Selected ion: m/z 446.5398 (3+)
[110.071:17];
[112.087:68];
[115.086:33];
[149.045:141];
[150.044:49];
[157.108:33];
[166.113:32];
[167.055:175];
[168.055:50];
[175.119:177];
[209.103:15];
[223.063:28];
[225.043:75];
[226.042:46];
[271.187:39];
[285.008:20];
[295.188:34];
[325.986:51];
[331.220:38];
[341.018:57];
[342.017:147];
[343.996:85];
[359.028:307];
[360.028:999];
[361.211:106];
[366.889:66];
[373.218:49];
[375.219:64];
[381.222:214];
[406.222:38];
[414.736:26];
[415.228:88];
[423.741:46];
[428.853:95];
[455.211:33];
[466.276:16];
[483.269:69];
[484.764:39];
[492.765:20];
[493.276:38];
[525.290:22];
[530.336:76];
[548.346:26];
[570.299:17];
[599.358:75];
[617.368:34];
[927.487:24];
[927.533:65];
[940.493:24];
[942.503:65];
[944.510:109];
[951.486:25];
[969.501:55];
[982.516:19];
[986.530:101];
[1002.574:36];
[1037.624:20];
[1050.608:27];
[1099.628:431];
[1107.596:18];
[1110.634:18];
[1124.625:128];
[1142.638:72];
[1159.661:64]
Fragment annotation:
- y1, 175.12
- y2, 331.22
- y2(2+), 166.11
- y1-H2O, 157.11
- y4-H2O, 525.29
- b2-H3PO4, 530.34
- b5-H3PO4(2+), 455.21
- Imm-R-NH3, 112.09
Possible identities: {"(tmtpro)-S(ph)RS(ph)PDRR": "fairly confident"}
Chemical formula: C41[13C]7H87N17[15N]2O21P2
Calculated monoisotopic mass: 1336.5975 Da
Order taken from the database: S1-D5

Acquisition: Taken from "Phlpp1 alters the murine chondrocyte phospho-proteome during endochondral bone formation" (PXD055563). The sample was prepared from Mus musculus. The sample: material: chondrocytes; extract: phosphopeptide enriched (Fe-NTA); fraction: 03. The enzyme used for digestion was trypsin. Source instrument: Orbitrap Fusion Lumos.